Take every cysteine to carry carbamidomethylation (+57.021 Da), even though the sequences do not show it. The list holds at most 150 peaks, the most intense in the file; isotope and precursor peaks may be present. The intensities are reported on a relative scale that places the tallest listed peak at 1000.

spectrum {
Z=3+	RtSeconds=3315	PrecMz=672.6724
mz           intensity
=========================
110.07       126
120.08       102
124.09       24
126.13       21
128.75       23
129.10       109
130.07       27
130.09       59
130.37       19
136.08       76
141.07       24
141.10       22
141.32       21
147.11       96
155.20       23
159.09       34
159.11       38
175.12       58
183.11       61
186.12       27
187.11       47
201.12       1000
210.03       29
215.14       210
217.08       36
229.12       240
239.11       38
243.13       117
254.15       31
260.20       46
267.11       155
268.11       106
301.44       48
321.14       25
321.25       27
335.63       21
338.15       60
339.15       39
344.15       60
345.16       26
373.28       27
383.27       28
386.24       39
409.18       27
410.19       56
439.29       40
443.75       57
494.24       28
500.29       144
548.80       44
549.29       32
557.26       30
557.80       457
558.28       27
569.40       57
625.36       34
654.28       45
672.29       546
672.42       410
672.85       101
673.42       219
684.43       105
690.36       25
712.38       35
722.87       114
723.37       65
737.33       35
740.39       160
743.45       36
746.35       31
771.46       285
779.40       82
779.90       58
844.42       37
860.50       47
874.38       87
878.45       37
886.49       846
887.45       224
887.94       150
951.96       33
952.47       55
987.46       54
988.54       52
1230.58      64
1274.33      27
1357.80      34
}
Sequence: LESELTIDKLHEW[Dioxidation]TNR (prob. 85%) / other (prob. 15%)
Modifications: dioxidation on W13
Error: -0.3 ppm
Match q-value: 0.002
Measured neutral mass: 2014.995 Da
Order not shown by the fragments: S3-E4, T6-I7, E12-N15
Fragment matches:
887.45: y14++
215.14: a2
110.07: imm H
243.13: b2
722.87: y11++
874.38: y6
779.40: y12++
723.37: y11++ M+1
1230.58: y9
779.90: y12++ M+1
175.12: y1
987.46: y7
878.45: y14-H2O++
737.33: y5
159.09: imm W
951.96: y15++
494.24: y7++
558.28: y8++

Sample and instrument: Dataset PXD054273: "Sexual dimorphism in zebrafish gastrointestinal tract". The sample originates from Danio rerio. The sample: material: gastrointestinal tract. Digestion was done with trypsin. Instrument used: Q Exactive HF. Fragmentation used: HCD.